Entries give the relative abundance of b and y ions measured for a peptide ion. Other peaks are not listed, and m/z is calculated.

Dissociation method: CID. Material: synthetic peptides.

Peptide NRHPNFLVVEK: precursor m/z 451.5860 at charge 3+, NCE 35
- 136.079 | 5 <b2^2+>
- 147.113 | 3 <y1>
- 253.135 | 2 <b4^2+>
- 271.151 | 4 <b2>
- 276.155 | 3 <y2>
- 310.157 | 12 <b5^2+>
- 375.224 | 6 <y3>
- 383.691 | 10 <b6^2+>
- 408.210 | 62 <b3>
- 424.747 | 1 <y7^2+>
- 440.233 | 15 <b7^2+>
- 473.274 | 100 <y8^2+>
- 474.292 | 17 <y4>
- 489.767 | 19 <b8^2+>
- 539.301 | 10 <b9^2+>
- 587.376 | 10 <y5>
- 603.823 | 11 <b10^2+>
- 619.306 | 1 <b5>
- 734.445 | 15 <y6>
- 766.374 | 1 <b6>
- 848.488 | 5 <y7>

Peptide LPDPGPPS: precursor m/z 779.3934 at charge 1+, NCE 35
- 300.155 | 52 <y3>
- 326.171 | 1 <b3>
- 357.177 | 10 <y4>
- 423.224 | 2 <b4>
- 454.230 | 100 <y5>
- 480.245 | 11 <b5>
- 569.257 | 18 <y6>
- 577.298 | 6 <b6>
- 666.309 | 15 <y7>
- 674.351 | 3 <b7>

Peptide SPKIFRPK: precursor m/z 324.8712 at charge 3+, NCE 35
- 147.113 | 8 <y1>
- 157.097 | 27 <b3^2+>
- 185.092 | 28 <b2>
- 244.166 | 15 <y2>
- 274.171 | 13 <y4^2+>
- 287.173 | 5 <b5^2+>
- 313.187 | 52 <b3>
- 330.713 | 23 <y5^2+>
- 365.224 | 47 <b6^2+>
- 394.761 | 95 <y6^2+>
- 400.267 | 18 <y3>
- 413.750 | 33 <b7^2+>
- 426.271 | 13 <b4>
- 443.287 | 100 <y7^2+>
- 547.335 | 30 <y4>
- 573.340 | 2 <b5>
- 660.419 | 22 <y5>